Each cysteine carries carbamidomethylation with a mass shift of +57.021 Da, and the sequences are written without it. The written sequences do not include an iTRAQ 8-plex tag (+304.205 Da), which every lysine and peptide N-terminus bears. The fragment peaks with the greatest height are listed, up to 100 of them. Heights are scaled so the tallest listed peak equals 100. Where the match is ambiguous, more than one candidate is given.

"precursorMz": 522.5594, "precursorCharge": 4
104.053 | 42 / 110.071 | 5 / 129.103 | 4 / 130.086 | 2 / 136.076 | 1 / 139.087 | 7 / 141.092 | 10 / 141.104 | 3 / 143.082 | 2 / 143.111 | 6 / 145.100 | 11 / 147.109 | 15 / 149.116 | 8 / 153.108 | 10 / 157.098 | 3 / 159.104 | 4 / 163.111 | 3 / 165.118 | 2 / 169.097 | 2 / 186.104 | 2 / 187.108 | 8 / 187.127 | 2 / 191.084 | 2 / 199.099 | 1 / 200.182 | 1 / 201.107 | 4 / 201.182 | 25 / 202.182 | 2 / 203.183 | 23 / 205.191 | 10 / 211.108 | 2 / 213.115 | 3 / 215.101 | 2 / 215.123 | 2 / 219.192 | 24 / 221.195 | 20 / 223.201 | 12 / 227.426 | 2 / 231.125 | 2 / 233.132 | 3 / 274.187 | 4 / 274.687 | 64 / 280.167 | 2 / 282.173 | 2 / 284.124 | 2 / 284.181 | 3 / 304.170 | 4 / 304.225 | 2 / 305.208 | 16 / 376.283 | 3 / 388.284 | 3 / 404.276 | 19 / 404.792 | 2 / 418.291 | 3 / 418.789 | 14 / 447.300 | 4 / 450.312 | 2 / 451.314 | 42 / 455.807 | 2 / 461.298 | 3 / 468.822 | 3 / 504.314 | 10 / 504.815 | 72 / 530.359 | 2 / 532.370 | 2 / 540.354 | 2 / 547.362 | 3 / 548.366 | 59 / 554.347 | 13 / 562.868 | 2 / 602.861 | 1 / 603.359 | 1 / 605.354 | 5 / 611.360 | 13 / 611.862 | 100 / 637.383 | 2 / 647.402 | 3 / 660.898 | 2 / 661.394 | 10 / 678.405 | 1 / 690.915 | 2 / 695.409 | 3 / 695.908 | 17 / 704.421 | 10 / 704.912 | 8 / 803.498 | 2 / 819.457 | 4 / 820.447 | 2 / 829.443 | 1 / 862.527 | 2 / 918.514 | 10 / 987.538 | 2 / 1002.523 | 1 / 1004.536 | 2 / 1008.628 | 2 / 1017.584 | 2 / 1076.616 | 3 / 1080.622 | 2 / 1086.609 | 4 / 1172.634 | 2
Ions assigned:
  451.314 y1 +K
  548.366 y2 +P
  274.687 y2^2
  404.276 b1 +V
  418.789 b2^2 +K
  447.300 b3^2 +G
  1008.628 b4 +D
  504.815 b4^2
  554.347 b5^2 +V
  611.862 b6^2 +D
  661.394 b7^2 +V
  704.912 b8^2 +S
  530.359 y2-H2O
  602.861 b6-H2O^2
  695.908 b8-H2O^2
  376.283 a1
  169.097 internal VS-H2O
  187.108 internal VS
  215.101 internal DV
  605.354 internal KGD
  704.421 internal KGDV
  104.053 Imm-M
  305.208 cleaved tag
  603.359 b6-H2O^2 M+1
What it could be: {"VKGDVDVSMPK": "99%"}
Mods: only the fixed ones; Elemental formula: C71[13C]21H159N22[15N]3O26S; Calculated mass: 2086.2224 Da; Mass error: -6.7 ppm; Share of listed intensity explained: 59%; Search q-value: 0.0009; Species: Capra hircus; Observed mass: 2086.208 Da; Residues whose order the peaks leave open: none

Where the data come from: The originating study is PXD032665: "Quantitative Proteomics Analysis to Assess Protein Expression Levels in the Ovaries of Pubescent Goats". This sample is of Capra hircus origin. Recorded for this sample: strain: Anhui white goat; material: ovary; itraq mix: prepubertal and pubertal ovaries. enzyme=trypsin. Spectrometer: Q Exactive HF.